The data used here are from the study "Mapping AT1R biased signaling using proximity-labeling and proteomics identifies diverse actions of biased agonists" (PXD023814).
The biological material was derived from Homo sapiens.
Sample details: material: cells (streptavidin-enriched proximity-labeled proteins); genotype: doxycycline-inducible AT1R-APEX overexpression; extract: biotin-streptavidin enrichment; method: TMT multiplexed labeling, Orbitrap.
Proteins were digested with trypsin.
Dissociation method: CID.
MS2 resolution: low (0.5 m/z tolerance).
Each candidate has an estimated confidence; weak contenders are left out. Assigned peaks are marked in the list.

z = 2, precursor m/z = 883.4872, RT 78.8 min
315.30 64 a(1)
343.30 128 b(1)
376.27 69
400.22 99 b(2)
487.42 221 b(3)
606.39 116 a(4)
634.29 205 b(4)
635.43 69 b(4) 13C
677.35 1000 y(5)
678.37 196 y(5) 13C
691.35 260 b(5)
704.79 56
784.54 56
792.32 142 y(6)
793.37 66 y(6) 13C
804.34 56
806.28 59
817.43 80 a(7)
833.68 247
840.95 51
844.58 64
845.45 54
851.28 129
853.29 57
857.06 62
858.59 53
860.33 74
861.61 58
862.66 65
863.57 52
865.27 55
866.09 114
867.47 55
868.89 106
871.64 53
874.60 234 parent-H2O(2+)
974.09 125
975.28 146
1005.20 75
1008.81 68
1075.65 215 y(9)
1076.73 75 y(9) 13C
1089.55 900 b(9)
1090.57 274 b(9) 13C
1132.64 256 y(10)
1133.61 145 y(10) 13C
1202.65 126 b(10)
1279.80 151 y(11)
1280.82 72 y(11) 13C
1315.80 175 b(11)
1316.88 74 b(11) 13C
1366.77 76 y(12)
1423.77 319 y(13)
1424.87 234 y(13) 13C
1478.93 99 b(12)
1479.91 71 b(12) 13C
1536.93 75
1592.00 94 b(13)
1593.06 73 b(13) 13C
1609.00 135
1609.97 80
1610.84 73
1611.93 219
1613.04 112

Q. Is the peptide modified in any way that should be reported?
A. Yes, report a TMT 6/10/11-plex tag on the N-terminus.

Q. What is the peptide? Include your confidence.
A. [TMT6plex]-IGSFGPGEDLLYLR, almost certain

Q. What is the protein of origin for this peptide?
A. Acetyl-CoA carboxylase 2 (ACACB, O00763), residues 1799 to 1812.